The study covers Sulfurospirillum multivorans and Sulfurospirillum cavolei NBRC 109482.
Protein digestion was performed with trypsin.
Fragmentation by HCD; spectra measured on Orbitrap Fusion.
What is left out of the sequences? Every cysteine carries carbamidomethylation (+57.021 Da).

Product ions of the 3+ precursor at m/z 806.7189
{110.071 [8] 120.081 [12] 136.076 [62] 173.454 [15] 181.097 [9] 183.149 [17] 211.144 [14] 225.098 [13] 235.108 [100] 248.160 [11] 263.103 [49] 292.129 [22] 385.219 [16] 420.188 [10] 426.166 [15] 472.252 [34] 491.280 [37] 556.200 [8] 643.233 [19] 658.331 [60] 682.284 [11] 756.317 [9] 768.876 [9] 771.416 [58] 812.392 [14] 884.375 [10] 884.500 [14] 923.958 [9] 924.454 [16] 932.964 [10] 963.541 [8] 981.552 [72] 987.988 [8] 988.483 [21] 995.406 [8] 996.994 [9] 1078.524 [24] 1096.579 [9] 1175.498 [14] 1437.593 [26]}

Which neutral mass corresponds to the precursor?
Applying (m/z − 1.00728) × 3 yields 2417.135 Da.

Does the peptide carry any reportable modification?
No, there is none to report.

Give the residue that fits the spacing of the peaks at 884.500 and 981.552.
The gap comes to 97.052. The residue that fits is proline (P), residue mass 97.053.

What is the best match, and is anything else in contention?
DFYQQISHDSTDPLLWSHTK
Probability correct: 99%
Also possible: none

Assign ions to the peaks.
[(248.16, "y2"), (385.22, "y3"), (472.25, "y4"), (658.33, "y5"), (771.42, "y6"), (884.50, "y7"), (981.55, "y8"), (491.28, "y8^2+"), (1096.58, "y9"), (768.88, "y13^2+"), (812.39, "y14^2+"), (932.96, "y16^2+"), (996.99, "y17^2+"), (1078.52, "y18^2+"), (263.10, "b2"), (426.17, "b3"), (682.28, "b5"), (1437.59, "b12"), (963.54, "y8-H2O"), (923.96, "y16-H2O^2+"), (924.45, "y16-NH3^2+"), (987.99, "y17-H2O^2+"), (988.48, "y17-NH3^2+"), (235.11, "a2"), (183.15, "internal PL-CO"), (211.14, "internal PL"), (225.10, "internal SH"), (292.13, "internal YQ"), (420.19, "internal YQQ"), (110.07, "imm(H)"), (120.08, "imm(F)"), (136.08, "imm(Y)")]